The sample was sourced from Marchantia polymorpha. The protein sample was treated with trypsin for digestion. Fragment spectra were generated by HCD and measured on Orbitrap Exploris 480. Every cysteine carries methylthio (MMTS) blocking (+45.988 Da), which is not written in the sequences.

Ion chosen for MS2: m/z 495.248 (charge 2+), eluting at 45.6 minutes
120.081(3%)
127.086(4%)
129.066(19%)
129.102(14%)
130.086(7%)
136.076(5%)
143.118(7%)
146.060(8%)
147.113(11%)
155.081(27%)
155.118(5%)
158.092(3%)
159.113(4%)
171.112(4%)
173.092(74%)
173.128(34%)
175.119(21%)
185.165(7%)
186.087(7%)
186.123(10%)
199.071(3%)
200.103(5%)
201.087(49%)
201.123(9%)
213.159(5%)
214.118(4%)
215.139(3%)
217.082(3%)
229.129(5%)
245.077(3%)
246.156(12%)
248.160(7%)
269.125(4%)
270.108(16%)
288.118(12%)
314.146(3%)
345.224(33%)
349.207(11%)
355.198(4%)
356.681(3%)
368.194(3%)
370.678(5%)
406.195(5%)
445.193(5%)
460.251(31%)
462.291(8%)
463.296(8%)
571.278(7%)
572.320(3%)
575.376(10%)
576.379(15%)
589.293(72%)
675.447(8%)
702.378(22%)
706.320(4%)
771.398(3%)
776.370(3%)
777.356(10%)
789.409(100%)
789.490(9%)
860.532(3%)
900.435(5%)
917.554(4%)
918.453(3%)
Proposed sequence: AESIEDVAR
ID confidence: 99%
Molecular formula: C40H68N12O17
Backbone bonds with an ion: 8 of 8
Measured neutral mass: 988.481 Da
Identified fragments:
mz,ion
143.12,internal VA-CO
158.09,y1-NH3
171.11,internal VA
173.09,a2
173.13,internal SI-CO
175.12,y1
199.07,internal ES-H2O
201.09,b2
201.12,internal SI
217.08,internal ES
229.13,y2-NH3
245.08,internal ED
246.16,y2
270.11,b3-H2O
288.12,b3
345.22,y3
445.19,internal SIED
460.25,y4
571.28,y5-H2O
589.29,y5
702.38,y6
771.40,y7-H2O
789.41,y7
900.44,y8-H2O
918.45,y8